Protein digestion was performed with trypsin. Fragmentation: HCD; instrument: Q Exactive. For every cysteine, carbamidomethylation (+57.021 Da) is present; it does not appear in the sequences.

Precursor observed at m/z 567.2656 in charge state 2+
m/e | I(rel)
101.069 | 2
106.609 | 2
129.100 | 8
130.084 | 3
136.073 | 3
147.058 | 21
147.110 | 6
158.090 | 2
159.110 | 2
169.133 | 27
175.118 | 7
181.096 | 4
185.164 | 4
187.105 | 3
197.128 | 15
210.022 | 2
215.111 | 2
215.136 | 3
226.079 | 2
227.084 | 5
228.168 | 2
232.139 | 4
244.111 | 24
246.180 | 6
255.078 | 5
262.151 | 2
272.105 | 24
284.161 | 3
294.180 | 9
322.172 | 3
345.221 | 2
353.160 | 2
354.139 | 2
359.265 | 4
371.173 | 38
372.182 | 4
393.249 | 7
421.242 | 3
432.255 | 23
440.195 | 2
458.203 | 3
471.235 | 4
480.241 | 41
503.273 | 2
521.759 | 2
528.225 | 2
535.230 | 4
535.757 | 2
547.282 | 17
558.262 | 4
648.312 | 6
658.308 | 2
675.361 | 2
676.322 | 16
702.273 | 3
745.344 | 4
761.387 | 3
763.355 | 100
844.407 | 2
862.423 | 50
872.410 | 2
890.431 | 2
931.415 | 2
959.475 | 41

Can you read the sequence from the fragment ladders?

In neutral form, the 2+ precursor at m/z 567.2656 has a mass of 1132.517 Da.

Series: y; read from: C-terminus; start: water plus a proton (19.018):
y1 175.118: +156.100 = R
y2 232.139: +57.021 = G
y3 345.221: +113.082 = L/I
y4 432.255: +87.034 = S
y5 547.282: +115.027 = D
y6 676.322: +129.040 = E
y7 763.355: +87.033 = S
y8 862.423: +99.068 = V
y9 959.475: +97.052 = P
Final y -> MH+: 174.05 = perhaps S + S

b series, N-terminal residue first, counted from a proton (1.007):
b ion 272.105: +271.098 = a gap that this step does not resolve
b ion 371.173: +99.068 = V
b ion 458.203: +87.030 = S
b ion 702.273: +244.070 = possibly D + E, or M(+15.99) + P (order not shown)

These singly charged ions give only part of the sequence: {174.05}PVSEDSLGR. Any L could be I.

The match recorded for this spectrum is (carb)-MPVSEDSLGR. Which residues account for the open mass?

174.05: (carb)-M, 174.046 by calculation
Calculated mass 1132.518 Da; observed 1132.517 Da.

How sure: good
Assignments: {"a1": 147.06, "y1-NH3": 158.09, "internal PV-CO": 169.13, "y1": 175.12, "internal VS": 187.11, "internal PV": 197.13, "y2-NH3": 215.11, "y2": 232.14, "a2": 244.11, "b2": 272.11, "internal PVS": 284.16, "y3": 345.22, "b3-H2O": 353.16, "b3": 371.17, "y4": 432.26, "b4-H2O": 440.20, "b4": 458.20, "y9-H2O^2": 471.24, "y9^2": 480.24, "internal PVSED": 528.23, "y5": 547.28, "prec-H2O^2": 558.26, "y6-H2O": 658.31, "y6": 676.32, "b6": 702.27, "y7-H2O": 745.34, "y7": 763.36, "y8-H2O": 844.41, "y8": 862.42, "y9": 959.48}